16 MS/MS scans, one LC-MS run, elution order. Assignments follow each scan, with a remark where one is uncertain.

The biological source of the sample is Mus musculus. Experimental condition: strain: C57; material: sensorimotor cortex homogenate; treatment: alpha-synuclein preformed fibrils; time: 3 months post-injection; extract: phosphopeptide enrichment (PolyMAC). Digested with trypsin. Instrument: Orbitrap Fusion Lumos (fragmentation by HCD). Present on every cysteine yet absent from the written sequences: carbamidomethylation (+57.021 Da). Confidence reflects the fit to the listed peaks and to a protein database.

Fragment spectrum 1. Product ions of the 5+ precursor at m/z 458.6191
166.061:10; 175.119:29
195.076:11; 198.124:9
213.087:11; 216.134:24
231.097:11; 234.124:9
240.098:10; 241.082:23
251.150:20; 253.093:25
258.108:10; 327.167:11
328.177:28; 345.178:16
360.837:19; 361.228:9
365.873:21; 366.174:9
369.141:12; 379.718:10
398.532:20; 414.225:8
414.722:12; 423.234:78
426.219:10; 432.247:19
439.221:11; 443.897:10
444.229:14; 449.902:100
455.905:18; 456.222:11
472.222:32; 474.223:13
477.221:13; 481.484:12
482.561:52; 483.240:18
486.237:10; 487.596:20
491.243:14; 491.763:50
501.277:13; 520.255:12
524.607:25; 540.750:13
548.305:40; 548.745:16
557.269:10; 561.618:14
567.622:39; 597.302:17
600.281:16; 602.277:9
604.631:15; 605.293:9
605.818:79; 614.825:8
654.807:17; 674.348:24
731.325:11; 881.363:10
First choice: no confident match
Precursor neutral mass: 2288.059 Da

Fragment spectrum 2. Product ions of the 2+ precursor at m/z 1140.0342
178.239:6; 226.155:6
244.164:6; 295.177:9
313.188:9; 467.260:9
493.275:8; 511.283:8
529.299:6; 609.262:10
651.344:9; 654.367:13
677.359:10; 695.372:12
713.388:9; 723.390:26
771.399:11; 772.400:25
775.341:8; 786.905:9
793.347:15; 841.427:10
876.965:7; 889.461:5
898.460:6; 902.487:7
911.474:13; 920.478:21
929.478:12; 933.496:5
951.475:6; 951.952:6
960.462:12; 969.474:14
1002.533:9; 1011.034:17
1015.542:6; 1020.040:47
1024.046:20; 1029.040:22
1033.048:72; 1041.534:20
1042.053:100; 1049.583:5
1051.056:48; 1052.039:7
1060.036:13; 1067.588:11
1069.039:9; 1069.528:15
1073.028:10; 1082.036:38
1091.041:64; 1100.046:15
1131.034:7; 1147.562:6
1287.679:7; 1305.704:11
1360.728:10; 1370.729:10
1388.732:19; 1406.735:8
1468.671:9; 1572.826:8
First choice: AQGQIRSPTKTHT[+79.9663]PSPTS[+79.9663]PK
Est. probability: 45%
Next best: AQGQIRS[+79.9663]PTKTHTPSPTS[+79.9663]PK [35%]
Positional isomers that this scan does not fully resolve.
Precursor neutral mass: 2278.054 Da
Fragment annotation, taking the likeliest candidate: 244.16 is y2; 609.26 is y5; 793.35 is y7; 654.37 is b6; 1067.59 is b10; 1305.70 is b12; 226.16 is y2-H2O; 313.19 is y3-H3PO4; 511.28 is y5-H3PO4; 695.37 is y7-H3PO4; 775.34 is y7-H2O; 723.39 is b7-H2O; 1049.58 is b10-H2O; 1287.68 is b12-H2O; 1388.73 is b13-H3PO4; 1572.83 is b15-H3PO4; 786.91 is b15-H3PO4(2+); 1091.04 is parent-H3PO4(2+); 1131.03 is parent-H2O(2+)

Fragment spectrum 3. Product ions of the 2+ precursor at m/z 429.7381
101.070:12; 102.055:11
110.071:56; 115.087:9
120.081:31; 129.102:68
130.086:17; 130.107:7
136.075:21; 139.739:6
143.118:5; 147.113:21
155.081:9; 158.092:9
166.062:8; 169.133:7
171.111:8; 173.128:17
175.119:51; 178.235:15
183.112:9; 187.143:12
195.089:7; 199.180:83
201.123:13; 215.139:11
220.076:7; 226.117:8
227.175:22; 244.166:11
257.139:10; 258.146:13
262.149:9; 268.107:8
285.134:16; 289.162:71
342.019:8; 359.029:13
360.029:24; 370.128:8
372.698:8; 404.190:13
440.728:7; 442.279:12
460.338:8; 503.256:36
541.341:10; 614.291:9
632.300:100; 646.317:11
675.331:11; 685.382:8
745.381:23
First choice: LLEVDNR
Est. probability: 95%
Next best: none
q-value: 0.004 | Precursor neutral mass: 857.462 Da
Fragment annotation: 175.12 is y1; 289.16 is y2; 404.19 is y3; 503.26 is y4; 632.30 is y5; 745.38 is y6; 227.18 is b2; 158.09 is y1-NH3; 614.29 is y5-H2O; 199.18 is a2; 102.06 is Imm-E

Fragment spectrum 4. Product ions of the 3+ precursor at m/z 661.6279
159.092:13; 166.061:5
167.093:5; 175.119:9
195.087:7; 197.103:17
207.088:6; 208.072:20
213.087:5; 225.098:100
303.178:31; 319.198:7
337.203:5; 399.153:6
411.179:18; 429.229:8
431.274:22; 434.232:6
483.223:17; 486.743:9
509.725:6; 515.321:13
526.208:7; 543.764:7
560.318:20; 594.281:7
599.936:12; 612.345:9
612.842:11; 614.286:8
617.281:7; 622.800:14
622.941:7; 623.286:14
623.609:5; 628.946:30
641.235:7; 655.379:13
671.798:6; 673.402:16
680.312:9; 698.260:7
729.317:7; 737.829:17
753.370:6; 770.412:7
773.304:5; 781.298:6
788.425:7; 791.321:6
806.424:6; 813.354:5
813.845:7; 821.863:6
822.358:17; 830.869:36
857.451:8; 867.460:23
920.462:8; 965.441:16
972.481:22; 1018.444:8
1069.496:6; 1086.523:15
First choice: unknown
Precursor neutral mass: 1981.862 Da

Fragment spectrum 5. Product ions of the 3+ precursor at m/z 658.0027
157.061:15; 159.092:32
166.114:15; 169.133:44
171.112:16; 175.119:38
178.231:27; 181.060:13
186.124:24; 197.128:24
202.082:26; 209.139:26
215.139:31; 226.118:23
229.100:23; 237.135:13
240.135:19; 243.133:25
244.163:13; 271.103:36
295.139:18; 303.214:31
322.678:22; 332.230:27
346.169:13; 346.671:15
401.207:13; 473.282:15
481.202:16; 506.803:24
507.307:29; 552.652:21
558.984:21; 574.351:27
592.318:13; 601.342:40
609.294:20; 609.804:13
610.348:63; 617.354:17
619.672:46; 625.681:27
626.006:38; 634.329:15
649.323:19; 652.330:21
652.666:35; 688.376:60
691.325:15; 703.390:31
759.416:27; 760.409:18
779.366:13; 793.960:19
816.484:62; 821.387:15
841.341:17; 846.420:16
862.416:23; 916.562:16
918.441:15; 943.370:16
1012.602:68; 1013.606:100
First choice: SNS[+79.9663]PQKHTPVLELEGKK
Est. probability: 80%
Next best: S[+79.9663]NSPQKHTPVLELEGKK [5%]
Positional isomers that this scan does not fully resolve.
Source protein: Adenylyl cyclase-associated protein 2 (Cap2, Q9CYT6) | Precursor neutral mass: 1970.986 Da
Fragment annotation, taking the likeliest candidate: 332.23 is y3; 574.35 is y5; 703.39 is y6; 816.48 is y7; 1012.60 is y9; 506.80 is y9(2+); 202.08 is b2; 617.35 is y11-NH3(2+); 793.96 is y14-NH3(2+); 271.10 is b3-H3PO4; 841.34 is b7-H2O; 862.42 is b8-H3PO4; 943.37 is b8-NH3; 691.33 is b12-NH3(2+); 652.33 is parent-NH3(3+); 592.32 is PQKHT internal; 507.31 is y9(2+) 13C; 652.67 is parent-NH3(3+) 13C

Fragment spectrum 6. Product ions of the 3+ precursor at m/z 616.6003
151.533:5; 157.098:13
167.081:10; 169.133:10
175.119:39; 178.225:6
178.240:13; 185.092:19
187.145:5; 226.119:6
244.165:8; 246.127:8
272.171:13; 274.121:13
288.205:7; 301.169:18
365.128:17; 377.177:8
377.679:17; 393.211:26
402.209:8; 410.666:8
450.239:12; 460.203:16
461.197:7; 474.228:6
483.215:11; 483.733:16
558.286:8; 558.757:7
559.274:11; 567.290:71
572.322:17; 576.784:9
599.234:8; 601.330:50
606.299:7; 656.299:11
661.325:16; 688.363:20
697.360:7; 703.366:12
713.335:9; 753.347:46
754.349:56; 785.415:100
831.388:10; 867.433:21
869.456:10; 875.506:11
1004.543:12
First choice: TS[+79.9663]SKESS[+79.9663]PVPSPTLDR
Est. probability: 25%
Next best: TSSKES[+79.9663]S[+79.9663]PVPSPTLDR [20%]; TSS[+79.9663]KESS[+79.9663]PVPSPTLDR [20%]; T[+79.9663]SSKESS[+79.9663]PVPSPTLDR [10%]
Positional isomers that this scan does not fully resolve.
Precursor neutral mass: 1846.779 Da
Fragment annotation, taking the likeliest candidate: 175.12 is y1; 601.33 is y5; 301.17 is y5(2+); 688.36 is y6; 785.42 is y7; 393.21 is y7(2+)

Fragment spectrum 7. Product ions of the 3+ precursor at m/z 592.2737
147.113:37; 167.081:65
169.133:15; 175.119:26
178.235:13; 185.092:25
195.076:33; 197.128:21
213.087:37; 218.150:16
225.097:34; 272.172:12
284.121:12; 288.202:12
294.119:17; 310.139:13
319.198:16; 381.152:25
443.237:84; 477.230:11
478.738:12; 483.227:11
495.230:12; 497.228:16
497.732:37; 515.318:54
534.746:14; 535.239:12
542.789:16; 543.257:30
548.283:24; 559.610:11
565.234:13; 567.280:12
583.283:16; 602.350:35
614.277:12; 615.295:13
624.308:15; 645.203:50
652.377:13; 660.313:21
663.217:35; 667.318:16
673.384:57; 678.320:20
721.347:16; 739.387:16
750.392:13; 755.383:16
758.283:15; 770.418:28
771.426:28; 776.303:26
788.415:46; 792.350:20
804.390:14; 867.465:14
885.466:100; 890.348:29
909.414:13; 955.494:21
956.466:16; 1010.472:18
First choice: SHS[+79.9663]SPSLNPDASPVTAK
Est. probability: 55%
Next best: SHSS[+79.9663]PSLNPDASPVTAK [40%]
Positional isomers that this scan does not fully resolve.
Source protein: PH and SEC7 domain-containing protein 3 (Psd3, Q2PFD7) | Precursor neutral mass: 1773.799 Da
Fragment annotation, taking the likeliest candidate: 147.11 is y1; 218.15 is y2; 319.20 is y3; 515.32 is y5; 602.35 is y6; 673.38 is y7; 788.42 is y8; 885.47 is y9; 443.24 is y9(2+); 225.10 is b2; 663.22 is b6; 776.30 is b7; 890.35 is b8; 867.47 is y9-H2O; 548.28 is y11-NH3(2+); 294.12 is b3-H3PO4; 381.15 is b4-H3PO4; 565.23 is b6-H3PO4; 645.20 is b6-H2O; 678.32 is b7-H3PO4; 758.28 is b7-H2O; 559.61 is parent-H3PO4(3+); 167.08 is SP-H2O internal; 169.13 is PV-CO internal; 185.09 is SP internal; 197.13 is PV internal; 213.09 is PD internal; 567.28 is PDASPV internal

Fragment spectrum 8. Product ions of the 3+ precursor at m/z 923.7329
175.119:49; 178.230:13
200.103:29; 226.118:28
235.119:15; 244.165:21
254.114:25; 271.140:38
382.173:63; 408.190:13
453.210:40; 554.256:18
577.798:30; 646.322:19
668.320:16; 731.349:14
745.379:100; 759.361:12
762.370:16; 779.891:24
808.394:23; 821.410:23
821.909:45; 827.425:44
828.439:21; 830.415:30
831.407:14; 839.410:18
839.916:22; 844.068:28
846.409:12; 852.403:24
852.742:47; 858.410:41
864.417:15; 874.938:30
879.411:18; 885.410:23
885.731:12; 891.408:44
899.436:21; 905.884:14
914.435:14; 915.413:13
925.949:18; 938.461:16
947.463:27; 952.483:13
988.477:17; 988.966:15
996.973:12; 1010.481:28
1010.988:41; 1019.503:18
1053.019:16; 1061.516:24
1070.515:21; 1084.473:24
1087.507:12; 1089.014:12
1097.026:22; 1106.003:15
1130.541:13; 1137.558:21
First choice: [-17.0265]-QAAQATGS[+79.9663]PHTS[+79.9663]PTHGGGRPMPMPVR
Est. probability: 85%
Next best: [-17.0265]-QAAQAT[+79.9663]GSPHTS[+79.9663]PTHGGGRPMPMPVR [5%]
Positional isomers that this scan does not fully resolve.
Precursor neutral mass: 2768.177 Da
Fragment annotation, taking the likeliest candidate: 175.12 is y1; 827.43 is y7; 577.80 is y11(2+); 646.32 is y12(2+); 745.38 is y14(2+); 879.41 is y16(2+); 254.11 is b3; 382.17 is b4; 453.21 is b5; 554.26 is b6; 1137.56 is y11-NH3; 779.89 is y15-H3PO4(2+); 830.42 is y16-H3PO4(2+); 947.46 is y18-H3PO4(2+); 226.12 is a3; 271.14 is AAQ internal

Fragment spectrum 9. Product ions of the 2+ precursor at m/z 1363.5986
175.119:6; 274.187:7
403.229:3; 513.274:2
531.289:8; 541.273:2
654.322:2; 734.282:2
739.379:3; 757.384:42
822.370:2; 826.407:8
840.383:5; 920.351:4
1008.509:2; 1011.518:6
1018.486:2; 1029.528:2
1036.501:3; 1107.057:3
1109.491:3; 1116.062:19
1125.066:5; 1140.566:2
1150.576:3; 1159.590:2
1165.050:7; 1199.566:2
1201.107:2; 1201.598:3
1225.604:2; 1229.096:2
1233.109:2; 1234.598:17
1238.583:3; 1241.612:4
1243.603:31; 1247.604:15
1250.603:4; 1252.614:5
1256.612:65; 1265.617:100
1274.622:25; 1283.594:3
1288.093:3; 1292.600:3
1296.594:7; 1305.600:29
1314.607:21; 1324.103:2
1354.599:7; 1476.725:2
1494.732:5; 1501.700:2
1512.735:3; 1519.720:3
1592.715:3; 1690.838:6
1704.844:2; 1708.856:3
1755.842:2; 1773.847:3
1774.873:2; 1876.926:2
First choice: ETS[+79.9663]PTRGEPVPAWEGKS[+79.9663]PEQEVR
Est. probability: 95%
Next best: none
Source protein: Microtubule-associated protein 1A (Map1a, Q9QYR6) | Precursor neutral mass: 2725.183 Da
Fragment annotation: 175.12 is y1; 274.19 is y2; 403.23 is y3; 531.29 is y4; 757.38 is y6; 1109.49 is y9; 1592.72 is y13; 1165.05 is y20(2+); 513.27 is y4-H2O; 739.38 is y6-H2O; 826.41 is y7-H3PO4; 1011.52 is y9-H3PO4; 1140.57 is y10-H3PO4; 1494.73 is y13-H3PO4; 1690.84 is y15-H3PO4; 1876.93 is y17-H3PO4; 1116.06 is y20-H3PO4(2+); 1199.57 is y21-H3PO4(2+); 654.32 is b6-H3PO4; 734.28 is b6-H2O; 840.38 is b8-H3PO4; 920.35 is b8-H2O; 1036.50 is b10-H3PO4; 1519.72 is b14-H3PO4; 1704.84 is b16-H3PO4; 1314.61 is parent-H3PO4(2+); 1354.60 is parent-H2O(2+); 541.27 is PTRGE internal

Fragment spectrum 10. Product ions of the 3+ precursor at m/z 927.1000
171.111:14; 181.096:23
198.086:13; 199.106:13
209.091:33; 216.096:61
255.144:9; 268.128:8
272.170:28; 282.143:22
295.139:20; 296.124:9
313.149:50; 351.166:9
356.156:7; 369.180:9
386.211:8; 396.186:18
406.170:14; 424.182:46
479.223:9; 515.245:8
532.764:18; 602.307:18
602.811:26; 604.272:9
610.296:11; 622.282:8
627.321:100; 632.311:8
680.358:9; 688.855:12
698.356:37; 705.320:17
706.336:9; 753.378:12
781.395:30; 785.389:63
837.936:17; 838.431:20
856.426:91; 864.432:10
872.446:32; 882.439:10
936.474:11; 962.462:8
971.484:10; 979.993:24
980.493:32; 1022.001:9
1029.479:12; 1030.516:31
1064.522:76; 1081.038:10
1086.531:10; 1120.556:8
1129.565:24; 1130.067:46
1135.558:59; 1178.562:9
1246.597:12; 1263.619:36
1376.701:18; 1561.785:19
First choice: [-17.0265]-QPSQPTTSQS[+79.9663]LGQLQAHAASAPGSNPR
Est. probability: 98%
Next best: none
Precursor neutral mass: 2778.278 Da
Fragment annotation: 272.17 is y2; 386.21 is y3; 627.32 is y6; 698.36 is y7; 785.39 is y8; 856.43 is y9; 1064.52 is y11; 532.76 is y11(2+); 1135.56 is y12; 1263.62 is y13; 632.31 is y13(2+); 1376.70 is y14; 688.86 is y14(2+); 1561.79 is y16; 781.40 is y16(2+); 837.94 is y17(2+); 1178.56 is y23(2+); 209.09 is b2; 296.12 is b3; 424.18 is b4; 622.28 is b6; 255.14 is y2-NH3; 610.30 is y6-NH3; 1246.60 is y13-NH3; 872.45 is y18-H3PO4(2+); 936.47 is y19-H3PO4(2+); 979.99 is y20-H3PO4(2+); 1030.52 is y21-H3PO4(2+); 1081.04 is y22-H3PO4(2+); 1129.57 is y23-H3PO4(2+); 406.17 is b4-H2O; 604.27 is b6-H2O; 705.32 is b7-H2O; 181.10 is a2; 268.13 is a3; 396.19 is a4; 171.11 is LG internal; 198.09 is SQ-H2O internal; 199.11 is PT internal; 216.10 is SQ internal; 295.14 is PSQ-H2O internal; 313.15 is PSQ internal; 356.16 is PGSN internal; 515.25 is PTTSQ internal; 838.43 is y17(2+) 13C; 980.49 is y20-H3PO4(2+) 13C; 1130.07 is y23-H3PO4(2+) 13C

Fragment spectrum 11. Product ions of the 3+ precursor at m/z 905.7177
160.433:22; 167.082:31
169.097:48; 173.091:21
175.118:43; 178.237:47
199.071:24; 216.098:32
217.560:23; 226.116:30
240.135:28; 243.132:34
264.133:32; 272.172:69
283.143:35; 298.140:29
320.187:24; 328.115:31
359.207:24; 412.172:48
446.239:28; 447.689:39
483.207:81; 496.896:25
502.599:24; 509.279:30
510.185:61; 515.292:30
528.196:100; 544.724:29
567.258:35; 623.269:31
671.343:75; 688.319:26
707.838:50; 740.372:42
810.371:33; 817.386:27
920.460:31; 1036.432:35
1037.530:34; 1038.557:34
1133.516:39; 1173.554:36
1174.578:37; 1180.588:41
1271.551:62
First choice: [-17.0265]-QAEDTISNASSQLSS[+79.9663]PPTS[+79.9663]PQSSPR
Est. probability: 50%
Next best: [-17.0265]-QAEDTISNASSQLS[+79.9663]SPPTS[+79.9663]PQSSPR [20%]; [-17.0265]-QAEDTISNAS[+79.9663]SQLSSPPTS[+79.9663]PQSSPR [5%]; [-17.0265]-QAEDTISNASS[+79.9663]QLSSPPTS[+79.9663]PQSSPR [5%]
Positional isomers that this scan does not fully resolve.
Source protein: Rap guanine nucleotide exchange factor 2 (Rapgef2, Q8CHG7) | Precursor neutral mass: 2714.131 Da
Fragment annotation, taking the likeliest candidate: 175.12 is y1; 272.17 is y2; 359.21 is y3; 446.24 is y4; 671.34 is y6; 1036.43 is y9; 1133.52 is y10; 567.26 is y10(2+); 528.20 is b5; 740.37 is y7-H3PO4; 510.19 is b5-H2O; 623.27 is b6-H2O

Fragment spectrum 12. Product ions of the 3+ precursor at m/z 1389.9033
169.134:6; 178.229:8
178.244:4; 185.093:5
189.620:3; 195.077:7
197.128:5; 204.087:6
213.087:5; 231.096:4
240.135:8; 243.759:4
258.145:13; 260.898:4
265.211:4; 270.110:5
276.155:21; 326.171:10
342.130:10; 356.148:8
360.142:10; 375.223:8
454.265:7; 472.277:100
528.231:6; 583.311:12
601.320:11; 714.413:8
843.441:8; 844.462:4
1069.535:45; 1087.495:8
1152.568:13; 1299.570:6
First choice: ETEVSKGSAES[+79.9663]PDEGITTTEGEGECEQT[+79.9663]PEELEPVEK
Est. probability: 45%
Next best: ETEVS[+79.9663]KGSAESPDEGITTTEGEGECEQT[+79.9663]PEELEPVEK [15%]; ETEVSKGS[+79.9663]AESPDEGITTTEGEGECEQT[+79.9663]PEELEPVEK [10%]
Positional isomers that this scan does not fully resolve.
Precursor neutral mass: 4166.688 Da
Fragment annotation, taking the likeliest candidate: 276.16 is y2; 375.22 is y3; 472.28 is y4; 601.32 is y5; 714.41 is y6; 843.44 is y7; 1069.54 is y9; 231.10 is b2; 360.14 is b3; 258.15 is y2-H2O; 454.27 is y4-H2O; 583.31 is y5-H2O; 1152.57 is y10-H3PO4; 213.09 is b2-H2O; 342.13 is b3-H2O; 528.23 is b5-H2O; 1087.50 is b11-H3PO4; 1299.57 is b13-H3PO4; 169.13 is PV-CO internal; 197.13 is PV internal; 326.17 is EPV internal; 356.15 is PEE internal

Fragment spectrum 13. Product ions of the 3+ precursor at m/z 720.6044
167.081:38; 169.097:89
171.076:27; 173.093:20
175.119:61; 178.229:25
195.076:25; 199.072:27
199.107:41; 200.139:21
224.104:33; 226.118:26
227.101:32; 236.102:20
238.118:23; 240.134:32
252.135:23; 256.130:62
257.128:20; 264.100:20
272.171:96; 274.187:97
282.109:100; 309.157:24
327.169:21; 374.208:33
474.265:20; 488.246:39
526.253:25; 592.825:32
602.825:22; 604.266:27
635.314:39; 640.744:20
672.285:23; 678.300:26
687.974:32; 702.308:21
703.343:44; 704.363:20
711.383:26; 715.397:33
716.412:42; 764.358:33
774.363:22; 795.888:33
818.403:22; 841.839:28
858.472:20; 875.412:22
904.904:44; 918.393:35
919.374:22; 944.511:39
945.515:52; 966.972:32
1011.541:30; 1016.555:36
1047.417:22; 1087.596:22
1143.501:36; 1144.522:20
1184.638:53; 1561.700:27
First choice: ESYS[+79.9663]DSMHSYEEFSEPR
Est. probability: 50%
Next best: ESYSDS[+79.9663]MHSYEEFSEPR [30%]
Positional isomers that this scan does not fully resolve.
Precursor neutral mass: 2158.791 Da
Fragment annotation, taking the likeliest candidate: 175.12 is y1; 272.17 is y2; 488.25 is y4; 635.31 is y5; 764.36 is y6; 1143.50 is y9; 309.16 is y5-H2O(2+); 841.84 is y14-H3PO4(2+); 199.07 is b2-H2O

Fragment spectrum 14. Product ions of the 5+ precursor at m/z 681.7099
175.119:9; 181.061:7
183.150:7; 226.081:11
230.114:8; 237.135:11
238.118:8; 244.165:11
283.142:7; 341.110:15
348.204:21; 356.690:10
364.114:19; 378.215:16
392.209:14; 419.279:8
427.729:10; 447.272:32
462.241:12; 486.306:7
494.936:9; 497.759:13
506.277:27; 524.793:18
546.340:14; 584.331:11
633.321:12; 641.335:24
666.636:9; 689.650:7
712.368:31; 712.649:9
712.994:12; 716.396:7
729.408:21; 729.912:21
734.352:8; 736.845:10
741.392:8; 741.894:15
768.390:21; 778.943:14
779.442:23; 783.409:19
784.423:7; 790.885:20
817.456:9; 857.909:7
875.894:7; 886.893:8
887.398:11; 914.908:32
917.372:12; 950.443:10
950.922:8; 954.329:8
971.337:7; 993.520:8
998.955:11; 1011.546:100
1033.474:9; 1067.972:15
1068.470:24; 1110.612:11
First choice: RPAASSAAAAS[+79.9663]AAASSPAGGGGEAQELLEHCGVCR
Est. probability: 65%
Next best: RPAASSAAAASAAASS[+79.9663]PAGGGGEAQELLEHCGVCR [20%]
Positional isomers that this scan does not fully resolve.
Source protein: Transcription intermediary factor 1-beta (Trim28, Q62318) | Precursor neutral mass: 3403.513 Da
Fragment annotation, taking the likeliest candidate: 175.12 is y1; 917.37 is y7; 914.91 is y17(2+); 950.44 is y18(2+); 998.96 is y19(2+); 641.34 is b7; 712.37 is b8; 356.69 is b8(2+); 783.41 is b9; 392.21 is b9(2+); 427.73 is b10(2+); 1033.47 is y20-H2O(2+); 237.14 is b2-NH3; 462.24 is b11-H3PO4(2+); 497.76 is b12-H3PO4(2+); 768.39 is b19-H3PO4(2+); 230.11 is AAS internal; 283.14 is PAGG internal

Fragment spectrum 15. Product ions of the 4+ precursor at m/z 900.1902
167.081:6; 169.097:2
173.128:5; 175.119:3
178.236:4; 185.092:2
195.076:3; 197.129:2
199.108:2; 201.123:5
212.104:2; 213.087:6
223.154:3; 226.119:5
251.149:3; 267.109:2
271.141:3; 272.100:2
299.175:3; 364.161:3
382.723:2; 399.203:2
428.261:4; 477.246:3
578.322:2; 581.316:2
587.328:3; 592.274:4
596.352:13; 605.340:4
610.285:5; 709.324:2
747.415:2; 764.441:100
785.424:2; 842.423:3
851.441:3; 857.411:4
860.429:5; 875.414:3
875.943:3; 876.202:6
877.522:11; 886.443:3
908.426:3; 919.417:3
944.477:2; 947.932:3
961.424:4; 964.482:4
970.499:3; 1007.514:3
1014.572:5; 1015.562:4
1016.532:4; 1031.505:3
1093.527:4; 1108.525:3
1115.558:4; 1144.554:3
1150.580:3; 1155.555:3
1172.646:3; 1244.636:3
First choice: SS[+79.9663]PQLDPLRKS[+79.9663]PTMEQAVQTASAHLPAPAPVGR
Est. probability: 35%
Next best: S[+79.9663]SPQLDPLRKS[+79.9663]PTMEQAVQTASAHLPAPAPVGR [25%]; SS[+79.9663]PQLDPLRKSPTMEQAVQT[+79.9663]ASAHLPAPAPVGR [5%]; SS[+79.9663]PQLDPLRKSPT[+79.9663]MEQAVQTASAHLPAPAPVGR [5%]
Positional isomers that this scan does not fully resolve.
Precursor neutral mass: 3596.732 Da
Fragment annotation, taking the likeliest candidate: 175.12 is y1; 428.26 is y4; 596.35 is y6; 764.44 is y8; 382.72 is y8(2+); 877.52 is y9; 1014.57 is y10; 1172.65 is y12; 709.32 is b18(3+); 747.42 is y8-NH3; 578.32 is y12-NH3(2+); 1007.51 is y20-NH3(2+); 610.29 is b6-H3PO4; 169.10 is PA internal; 185.09 is DP-CO internal; 197.13 is PV internal; 199.11 is PT internal; 213.09 is DP internal; 223.15 is HL-CO internal; 226.12 is PQ internal; 251.15 is HL internal

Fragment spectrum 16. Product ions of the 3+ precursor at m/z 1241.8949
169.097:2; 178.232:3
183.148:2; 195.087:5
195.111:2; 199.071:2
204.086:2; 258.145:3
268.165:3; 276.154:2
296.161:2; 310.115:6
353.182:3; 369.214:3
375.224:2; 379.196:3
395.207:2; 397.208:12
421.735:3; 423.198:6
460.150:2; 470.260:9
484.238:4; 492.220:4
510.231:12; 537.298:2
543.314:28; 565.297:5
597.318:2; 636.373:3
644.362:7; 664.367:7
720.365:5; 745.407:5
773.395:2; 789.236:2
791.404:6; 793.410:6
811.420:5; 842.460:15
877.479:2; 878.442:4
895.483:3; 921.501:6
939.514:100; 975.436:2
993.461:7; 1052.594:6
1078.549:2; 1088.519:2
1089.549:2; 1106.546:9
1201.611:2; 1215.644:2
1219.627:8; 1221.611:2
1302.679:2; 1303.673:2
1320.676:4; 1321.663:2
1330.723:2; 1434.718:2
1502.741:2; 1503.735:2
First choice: GHDLSPLASDILTNTS[+79.9663]GSMDEGDDYLPPTTPAVEK
Est. probability: 40%
Next best: GHDLSPLASDILTNTSGS[+79.9663]MDEGDDYLPPTTPAVEK [40%]; GHDLSPLASDILTNT[+79.9663]SGSMDEGDDYLPPTTPAVEK [20%]
Positional isomers that this scan does not fully resolve.
Source protein: Microtubule-associated protein 2 (Map2, P20357) | Precursor neutral mass: 3722.663 Da
Fragment annotation, taking the likeliest candidate: 276.15 is y2; 375.22 is y3; 543.31 is y5; 644.36 is y6; 745.41 is y7; 842.46 is y8; 421.74 is y8(2+); 939.51 is y9; 470.26 is y9(2+); 1052.59 is y10; 1502.74 is y14; 195.09 is b2; 310.12 is b3; 423.20 is b4; 510.23 is b5; 720.37 is b7; 791.40 is b8; 878.44 is b9; 993.46 is b10; 1106.55 is b11; 1219.63 is b12; 1320.68 is b13; 1434.72 is b14; 258.15 is y2-H2O; 921.50 is y9-H2O; 492.22 is b5-H2O; 773.40 is b8-H2O; 1201.61 is b12-H2O; 1302.68 is b13-H2O; 1078.55 is a11; 169.10 is PA internal; 195.11 is PP internal; 268.17 is PAV internal; 296.16 is PPT internal; 369.21 is SPLA internal; 397.21 is PPTT internal; 484.24 is PLASD internal; 565.30 is PPTTPA internal; 1303.67 is b13-H2O 13C; 1503.74 is y14 13C